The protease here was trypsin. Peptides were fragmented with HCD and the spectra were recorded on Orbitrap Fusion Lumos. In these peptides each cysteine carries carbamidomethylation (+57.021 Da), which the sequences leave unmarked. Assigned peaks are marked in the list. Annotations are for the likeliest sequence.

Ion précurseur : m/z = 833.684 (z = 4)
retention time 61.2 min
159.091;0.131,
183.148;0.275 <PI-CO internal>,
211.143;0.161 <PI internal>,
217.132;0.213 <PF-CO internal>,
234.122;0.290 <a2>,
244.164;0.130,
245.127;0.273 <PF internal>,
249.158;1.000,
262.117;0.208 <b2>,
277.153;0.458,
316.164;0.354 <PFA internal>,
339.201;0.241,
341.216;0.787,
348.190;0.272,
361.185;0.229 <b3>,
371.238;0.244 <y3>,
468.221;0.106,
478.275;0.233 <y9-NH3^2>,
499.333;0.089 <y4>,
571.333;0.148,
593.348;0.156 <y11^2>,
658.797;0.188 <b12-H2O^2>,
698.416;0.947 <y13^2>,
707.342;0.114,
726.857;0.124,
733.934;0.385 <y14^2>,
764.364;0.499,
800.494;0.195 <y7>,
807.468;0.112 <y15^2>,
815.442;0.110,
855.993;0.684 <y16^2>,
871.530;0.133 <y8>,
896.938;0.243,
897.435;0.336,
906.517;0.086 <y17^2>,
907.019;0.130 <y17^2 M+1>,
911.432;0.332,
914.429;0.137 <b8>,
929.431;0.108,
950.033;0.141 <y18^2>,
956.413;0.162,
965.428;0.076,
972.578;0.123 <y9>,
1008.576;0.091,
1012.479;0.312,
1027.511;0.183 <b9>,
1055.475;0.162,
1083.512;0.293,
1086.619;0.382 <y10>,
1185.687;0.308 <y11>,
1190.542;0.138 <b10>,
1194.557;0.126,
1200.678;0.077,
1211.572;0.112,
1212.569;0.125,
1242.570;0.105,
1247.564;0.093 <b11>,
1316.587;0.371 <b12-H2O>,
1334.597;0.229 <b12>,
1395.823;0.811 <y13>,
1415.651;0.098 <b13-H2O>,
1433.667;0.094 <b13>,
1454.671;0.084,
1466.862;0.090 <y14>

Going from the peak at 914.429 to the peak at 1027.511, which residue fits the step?
Subtraction gives 113.082, which matches the residue mass of leucine or isoleucine (L/I) (113.084).

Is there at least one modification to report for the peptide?
Yes, record dioxidation on M10.

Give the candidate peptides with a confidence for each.
NFVLSHTDLM[+31.9898]GSVSTPFAPIVNTATSLKPVR
Confidence: 90%
Close rivals: -

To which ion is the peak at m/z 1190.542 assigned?
At m/z 1190.542: b10, corresponding to the first 10 residues (NFVLSHTDLM), charge 1+.